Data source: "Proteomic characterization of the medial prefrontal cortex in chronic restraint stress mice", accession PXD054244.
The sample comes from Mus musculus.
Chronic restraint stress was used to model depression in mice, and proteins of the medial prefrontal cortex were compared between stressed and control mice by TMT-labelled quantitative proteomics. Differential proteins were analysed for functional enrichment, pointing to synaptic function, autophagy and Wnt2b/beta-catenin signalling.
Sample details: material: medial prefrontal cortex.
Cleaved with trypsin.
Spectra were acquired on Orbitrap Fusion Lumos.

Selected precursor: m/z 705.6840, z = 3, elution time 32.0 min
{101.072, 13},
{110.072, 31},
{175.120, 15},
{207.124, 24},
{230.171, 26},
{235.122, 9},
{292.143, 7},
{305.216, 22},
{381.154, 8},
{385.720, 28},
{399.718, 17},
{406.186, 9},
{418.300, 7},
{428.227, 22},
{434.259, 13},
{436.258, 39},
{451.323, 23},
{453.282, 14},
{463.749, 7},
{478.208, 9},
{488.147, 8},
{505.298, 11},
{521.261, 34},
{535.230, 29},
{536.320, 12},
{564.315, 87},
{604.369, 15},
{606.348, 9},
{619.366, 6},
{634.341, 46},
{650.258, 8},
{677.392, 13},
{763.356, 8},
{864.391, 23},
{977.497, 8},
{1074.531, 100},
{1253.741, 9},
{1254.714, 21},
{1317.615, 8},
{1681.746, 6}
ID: (tmtpro)-MQPHGADPLTLDEC(cam)AR (prob. 0.99)
Formula: C82[13C]7H144N24[15N]2O29S2
Calculated mass: 2114.0209 Da
Intensity explained: 66%
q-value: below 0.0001
Neutral mass: 2114.030 Da
Order not shown by the fragments: P3-H4, P8-L9, T10-L11, C14-A15
Fragment matches: y1 = 175.120 | y3 = 406.186 | y4 = 535.230 | y5 = 650.258 | y7 = 864.391 | y9 = 1074.531 | y12 = 1317.615 | b1 = 436.258 | b2 = 564.315 | b4(2+) = 399.718 | b5(2+) = 428.227 | b6(2+) = 463.749 | b7(2+) = 521.261 | a2 = 536.320 | int(PH-CO) = 207.124 | int(PH) = 235.122 | int(PHG) = 292.143 | int(HGAD) = 381.154 | int(PHGAD) = 478.208 | immonium Q = 101.072 | immonium H = 110.072 | tag ion = 305.216